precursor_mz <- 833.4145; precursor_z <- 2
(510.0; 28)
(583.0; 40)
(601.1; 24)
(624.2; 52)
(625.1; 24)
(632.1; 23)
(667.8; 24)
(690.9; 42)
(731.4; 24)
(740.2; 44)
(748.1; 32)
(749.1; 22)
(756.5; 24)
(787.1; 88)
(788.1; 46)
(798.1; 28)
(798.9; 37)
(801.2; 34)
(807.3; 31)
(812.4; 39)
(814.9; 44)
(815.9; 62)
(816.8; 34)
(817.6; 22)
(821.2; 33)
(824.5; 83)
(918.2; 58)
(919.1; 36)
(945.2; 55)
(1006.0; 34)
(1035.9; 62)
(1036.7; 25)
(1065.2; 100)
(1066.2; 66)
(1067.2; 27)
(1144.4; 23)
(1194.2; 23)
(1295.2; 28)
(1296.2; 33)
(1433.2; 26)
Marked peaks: y4+ 510.0; b6-H2O+ 583.0; b6+ 601.1; y5+ 624.2; y5+ isotope 625.1; y12-H2O++ 731.4; y12++ 740.2; b7+ 748.1; y6+ 787.1; y6+ isotope 788.1; precursor-H2O++ 824.5; y7+ 918.2; y7+ isotope 919.1; y8+ 1065.2; y8+ isotope 1066.2; y9+ 1194.2
What it could be:
#1 VSLATEFMYNYLSK, 99%
Precursor mass error: +1.5 ppm | Share of listed intensity explained: 49% | Bonds covered: 7 of 13 | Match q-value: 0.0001

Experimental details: The peptides result from digestion with trypsin. Fragmentation used: CID. Fragment tolerance: 0.5 m/z.